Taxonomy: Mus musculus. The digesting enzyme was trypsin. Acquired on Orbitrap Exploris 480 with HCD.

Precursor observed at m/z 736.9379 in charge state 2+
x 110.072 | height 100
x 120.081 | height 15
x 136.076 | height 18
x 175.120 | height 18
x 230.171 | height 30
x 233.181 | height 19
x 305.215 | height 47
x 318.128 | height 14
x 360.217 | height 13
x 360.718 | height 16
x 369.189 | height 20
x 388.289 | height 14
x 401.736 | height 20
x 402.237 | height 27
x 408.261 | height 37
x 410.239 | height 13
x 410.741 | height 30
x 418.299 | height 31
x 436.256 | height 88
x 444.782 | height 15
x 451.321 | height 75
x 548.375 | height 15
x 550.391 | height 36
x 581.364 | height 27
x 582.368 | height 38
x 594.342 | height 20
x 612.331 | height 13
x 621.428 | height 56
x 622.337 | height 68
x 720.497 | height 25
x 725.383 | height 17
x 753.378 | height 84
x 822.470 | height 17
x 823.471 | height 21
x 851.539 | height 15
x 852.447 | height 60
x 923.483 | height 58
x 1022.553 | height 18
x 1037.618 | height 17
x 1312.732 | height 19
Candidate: (+304.21)-MWMVAVK(+304.21)
How sure: 0.99
Modified residues: a TMTpro tag on the N-terminus and a TMTpro tag on K7 | Chemical formula: C56[13C]14H115N11[15N]4O14S2 | Monoisotopic mass: 1471.8540 Da | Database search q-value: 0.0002 | Neutral mass: 1471.861 Da | Order taken from the database: none
Annotated peaks: tag ion at 305.22; internal-WM at 318.13; a1 at 408.26; b1 at 436.26; y1 at 451.32; y2 at 550.39; a2 at 594.34; y3 at 621.43; b2 at 622.34; y4 at 720.50; a3 at 725.38; b3 at 753.38; y5 at 851.54; b4 at 852.45; b5 at 923.48; b6 at 1022.55; y6 at 1037.62